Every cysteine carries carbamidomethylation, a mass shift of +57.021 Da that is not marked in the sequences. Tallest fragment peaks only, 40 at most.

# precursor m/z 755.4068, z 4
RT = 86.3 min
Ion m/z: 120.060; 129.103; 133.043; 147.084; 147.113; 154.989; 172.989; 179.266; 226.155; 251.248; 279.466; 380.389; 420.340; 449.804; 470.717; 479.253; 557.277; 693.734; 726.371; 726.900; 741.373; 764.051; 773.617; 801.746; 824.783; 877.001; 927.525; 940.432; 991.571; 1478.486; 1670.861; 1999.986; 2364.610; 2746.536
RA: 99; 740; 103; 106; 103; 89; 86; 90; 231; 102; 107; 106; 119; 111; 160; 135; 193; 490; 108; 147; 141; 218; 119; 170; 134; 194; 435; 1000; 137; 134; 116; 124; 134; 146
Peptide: DSRVHVMDPKTGEILRGEEAPLLSQLK
Probability correct: 60%
Other candidates: none in contention
Marked peaks: 147.113 = y1, 877.001 = y16++, 927.525 = y17++, 991.571 = y18++, 693.734 = y19+++, 940.432 = b8, 470.717 = b8++, 129.103 = y1-H2O

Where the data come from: The biological source of the sample is Trichoplusia ni. Experimental condition: strain: High Five cells; material: purified recombinant human UBR4/KCMF1/CALM1 complex with copurified insect proteins; extract: HisTrap affinity and size-exclusion purification. The proteins were cleaved with Asp-N. Spectra from Orbitrap Exploris 480, fragmentation method HCD.